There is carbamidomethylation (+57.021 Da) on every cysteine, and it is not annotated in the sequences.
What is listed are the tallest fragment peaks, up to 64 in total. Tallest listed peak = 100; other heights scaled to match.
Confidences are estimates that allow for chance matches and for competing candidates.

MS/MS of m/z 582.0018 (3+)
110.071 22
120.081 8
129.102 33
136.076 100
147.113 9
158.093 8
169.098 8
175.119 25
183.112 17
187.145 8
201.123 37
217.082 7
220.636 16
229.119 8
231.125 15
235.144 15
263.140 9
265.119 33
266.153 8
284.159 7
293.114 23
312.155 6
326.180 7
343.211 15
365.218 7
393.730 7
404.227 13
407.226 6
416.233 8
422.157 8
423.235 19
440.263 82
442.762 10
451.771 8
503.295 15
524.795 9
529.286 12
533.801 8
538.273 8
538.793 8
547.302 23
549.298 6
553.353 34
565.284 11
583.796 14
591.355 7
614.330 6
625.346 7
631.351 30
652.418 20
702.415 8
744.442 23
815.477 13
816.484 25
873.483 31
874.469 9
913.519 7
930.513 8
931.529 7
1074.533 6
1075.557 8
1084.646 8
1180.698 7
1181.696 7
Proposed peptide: EVAKHPPAVYVLPPAR
Reliability: 90%
Next best: -
Molecular formula: C82H130N22O20 | Theoretical neutral mass: 1742.9832 Da | Explained intensity: 49% | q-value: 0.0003 | Residues the ladder does not order: E1-V2, A3-V9, P14-A15
Annotated peaks:
110.071 22 imm(H)
120.081 8 ?
129.102 33 ?
136.076 100 imm(Y)
147.113 9 ?
158.093 8 y1-NH3
169.098 8 int(PA)
175.119 25 y1
183.112 17 ?
187.145 8 ?
201.123 37 a2
217.082 7 ?
220.636 16 y4++
229.119 8 b2
231.125 15 ?
235.144 15 int(VY-CO)
263.140 9 int(VY)
265.119 33 ?
266.153 8 int(PPA)
284.159 7 ?
293.114 23 ?
312.155 6 ?
326.180 7 y3-NH3
343.211 15 y3
365.218 7 int(PPAV)
393.730 7 ?
404.227 13 ?
407.226 6 ?
416.233 8 ?
422.157 8 ?
423.235 19 y4-NH3
440.263 82 y4
442.762 10 ?
451.771 8 ?
503.295 15 ?
524.795 9 ?
529.286 12 ?
533.801 8 ?
538.273 8 ?
538.793 8 ?
547.302 23 b5-H2O
549.298 6 ?
553.353 34 y5
565.284 11 ?
583.796 14 ?
591.355 7 ?
614.330 6 ?
625.346 7 ?
631.351 30 ?
652.418 20 y6
702.415 8 ?
744.442 23 ?
815.477 13 y7
816.484 25 ?
873.483 31 ?
874.469 9 ?
913.519 7 ?
930.513 8 ?
931.529 7 ?
1074.533 6 ?
1075.557 8 b10-NH3
1084.646 8 ?
1180.698 7 ?
1181.696 7 ?

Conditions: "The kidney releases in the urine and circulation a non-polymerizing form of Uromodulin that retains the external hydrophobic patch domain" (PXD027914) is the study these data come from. The biological material was derived from Homo sapiens. Conditions of this sample: material: urine; method: Orbitrap Exploris 480, FAIMS 3 compensation voltages, 180 min gradient. Enzymatic digestion was performed using trypsin. Fragmentation was done with HCD.